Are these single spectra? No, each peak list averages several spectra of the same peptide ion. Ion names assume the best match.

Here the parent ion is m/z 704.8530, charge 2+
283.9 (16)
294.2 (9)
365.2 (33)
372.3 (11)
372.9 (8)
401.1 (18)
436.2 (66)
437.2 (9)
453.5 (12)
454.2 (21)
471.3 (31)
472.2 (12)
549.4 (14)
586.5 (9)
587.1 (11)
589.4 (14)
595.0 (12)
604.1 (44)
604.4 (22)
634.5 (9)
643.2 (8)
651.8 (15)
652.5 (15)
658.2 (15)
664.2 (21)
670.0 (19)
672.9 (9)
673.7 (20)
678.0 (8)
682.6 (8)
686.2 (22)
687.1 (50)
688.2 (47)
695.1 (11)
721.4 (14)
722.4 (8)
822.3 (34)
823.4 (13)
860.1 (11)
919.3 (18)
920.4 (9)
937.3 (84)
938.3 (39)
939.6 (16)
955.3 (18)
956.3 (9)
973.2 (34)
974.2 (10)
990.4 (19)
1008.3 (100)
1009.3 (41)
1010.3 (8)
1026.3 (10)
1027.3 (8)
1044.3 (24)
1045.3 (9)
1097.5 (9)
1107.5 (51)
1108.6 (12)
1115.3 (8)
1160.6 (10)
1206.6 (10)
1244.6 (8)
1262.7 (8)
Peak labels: 365.2 y3 | 436.2 y4 | 664.2 y6 | 822.3 y8 | 937.3 y9 | 1008.3 y10 | 1107.5 y11 | 1206.6 y12 | 604.1 y12 2+ | 401.1 b4 | 472.2 b5 | 587.1 b6 | 1044.3 b11 | 1115.3 b12 | 919.3 y9-H2O | 454.2 b5-H2O | 955.3 b10-H2O | 1026.3 b11-H2O | 1097.5 b12-H2O | 437.2 y4 isotope | 823.4 y8 isotope | 920.4 y9-H2O isotope | 938.3 y9 isotope | 956.3 b10-H2O isotope | 1009.3 y10 isotope | 1027.3 b11-H2O isotope | 1045.3 b11 isotope | 1108.6 y11 isotope
Interpretation: TTVVADTGDIAAM[+15.9949]K
Assignment confidence: firm
Mods: oxidation on M13
Theoretical neutral mass: 1407.6915 Da
Explained intensity: 57%
From protein: Transaldolase B (talB, P0A870)

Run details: The sample was prepared from Escherichia coli. Fragmentation | CID. MS2 resolution: low (0.5 m/z tolerance).